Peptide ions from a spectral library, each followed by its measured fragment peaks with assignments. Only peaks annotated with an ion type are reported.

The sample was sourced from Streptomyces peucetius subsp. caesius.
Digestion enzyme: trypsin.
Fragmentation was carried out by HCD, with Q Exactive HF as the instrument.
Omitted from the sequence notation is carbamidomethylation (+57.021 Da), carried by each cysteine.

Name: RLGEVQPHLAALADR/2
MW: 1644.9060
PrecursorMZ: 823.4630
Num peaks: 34
157.109 92 y1-H2O
158.093 55 y1-NH3
175.119 999 y1
185.129 44 internal-LA
256.166 32 internal-LAA
273.119 36 y2-NH3
290.146 30 y2
344.157 27 y3-NH3
439.235 65 b4-NH3
456.256 121 b4
459.253 98 b8^2
474.268 35 y4
515.793 75 b9^2
551.310 135 b10^2
555.325 65 b5
586.832 182 b11^2
616.345 28 y6
643.375 41 b12^2
666.357 55 b6-NH3
683.385 103 b6
736.406 56 b14^2
745.410 45 y14^2
814.458 136 p-H2O^2
814.950 706 p-NH3^2
917.498 53 b8
963.542 169 y9
1030.585 49 b9
1091.595 52 y10
1190.661 98 y11
1285.749 31 b12
1376.748 48 y13
1454.766 68 b14-NH3
1471.807 444 b14
1489.829 118 y14
Certainty: 99%

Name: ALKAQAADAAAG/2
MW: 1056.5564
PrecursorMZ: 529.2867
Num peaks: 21
84.045 181 Q-NH3 immonium
84.081 730 K-NH3 immonium
86.097 807 L/I immonium
115.087 235 internal-AA-CO
143.082 571 internal-AA
147.077 999 y2
157.134 708 a2
185.129 381 b2
187.072 234 internal-AD
218.116 127 y3
258.109 344 internal-AAD
271.139 121 y4-H2O
385.214 282 b8^2
420.736 184 b9^2
512.321 183 b5
583.351 157 b6
654.399 261 b7
751.418 127 b8-H2O
769.420 558 b8
840.454 372 b9
911.489 268 b10
Certainty: 99%

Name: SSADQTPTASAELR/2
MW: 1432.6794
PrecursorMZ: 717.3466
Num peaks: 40
101.071 44 Q immonium
141.066 24 internal-SA-H2O
147.076 50 a2
157.061 67 b2-H2O
159.076 36 internal-SA
175.072 93 b2
175.119 146 y1
183.077 21 internal-AE-H2O
187.071 32 internal-AD
201.087 27 internal-AE
212.103 38 internal-QT-H2O
228.098 129 b3-H2O
230.114 25 internal-QT
244.093 75 internal-DQ
246.107 27 b3
274.103 40 internal-SAD
288.203 120 y2
315.130 44 internal-ADQ
327.130 21 internal-DQT-H2O
343.125 24 b4-H2O
345.140 35 internal-DQT
361.135 85 b4
371.193 26 internal-TPTA
416.179 21 internal-ADQT
422.729 38 y8^2
471.183 24 b5-H2O
488.281 31 y4
572.227 46 b6-H2O
575.313 86 y5
590.241 43 b6
646.349 51 y6
747.397 59 y7
826.438 33 y8-H2O
827.426 31 y8-NH3
844.453 999 y8
945.501 225 y9
1055.549 26 y10-H2O
1056.525 52 y10-NH3
1073.556 52 y10
1188.578 50 y11
Certainty: 99%

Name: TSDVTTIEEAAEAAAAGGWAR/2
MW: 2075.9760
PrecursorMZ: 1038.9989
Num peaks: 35
171.076 62 b2-H2O
175.120 152 y1
185.092 78 internal-TT-H2O
189.087 54 b2
203.102 61 internal-TT
246.155 74 y2
286.103 191 b3-H2O
304.114 324 b3
375.189 123 a4
385.172 81 b4-H2O
403.183 150 b4
432.234 41 y3
486.220 90 b5-H2O
489.256 77 y4
504.231 62 b5
546.280 315 y5
587.266 96 b6-H2O
600.294 47 y6-NH3
605.276 65 b6
617.318 270 y6
688.353 293 y7
700.352 82 b7-H2O
759.390 313 y8
830.428 405 y9
959.469 344 y10
1030.507 493 y11
1101.544 430 y12
1212.564 56 y13-H2O
1230.589 417 y13
1318.608 52 b13
1341.616 76 y14-H2O
1359.630 999 y14
1472.713 273 y15
1573.775 231 y16
1674.814 204 y17
Certainty: 99%

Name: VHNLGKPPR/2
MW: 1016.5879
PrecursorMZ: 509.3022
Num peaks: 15
84.081 149 K-NH3 immonium
110.072 387 H immonium
175.119 219 y1
209.140 239 a2
237.135 999 b2
252.108 117 internal-HN
351.176 304 b3
369.224 340 y3
391.237 145 y7^2
451.257 126 y8-NH3^2
459.767 494 y8^2
554.340 401 y5
667.424 298 y6
764.446 87 y7-NH3
781.467 959 y7
Certainty: 99%